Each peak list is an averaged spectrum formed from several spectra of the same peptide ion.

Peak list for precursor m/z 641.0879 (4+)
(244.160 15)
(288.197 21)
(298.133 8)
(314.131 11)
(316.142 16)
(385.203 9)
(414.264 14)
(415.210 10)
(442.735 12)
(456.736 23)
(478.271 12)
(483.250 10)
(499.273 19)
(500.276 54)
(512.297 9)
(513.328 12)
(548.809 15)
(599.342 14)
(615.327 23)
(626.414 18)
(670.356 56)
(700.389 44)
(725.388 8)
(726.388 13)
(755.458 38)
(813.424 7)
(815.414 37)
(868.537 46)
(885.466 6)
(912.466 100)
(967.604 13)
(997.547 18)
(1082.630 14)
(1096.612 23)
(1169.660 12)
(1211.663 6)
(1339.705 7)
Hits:
* NLHLHPTALVWGYFPDTVPDLR: 99%
Monoisotopic mass: 2560.3227 Da | Matched intensity: 68% | Bond coverage: 13 of 21
Peak annotations: y2 = 288.20; internal DTV-H2O = 298.13; internal PDT = 314.13; internal DTV = 316.14; b8 2+ = 442.74; y8 2+ = 456.74; b4 = 478.27; y4-NH3 = 483.25; b9 2+ = 499.27; y4 = 500.28; b10 2+ = 548.81; y5 = 599.34; b5 = 615.33; b12 2+ = 670.36; y6 = 700.39; b7 = 813.42; y7 = 815.41; y8 = 912.47; b9 = 997.55; b10 = 1096.61; b12 = 1339.71

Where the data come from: The sample is from Zea mays. The spectra were recorded with CID fragmentation.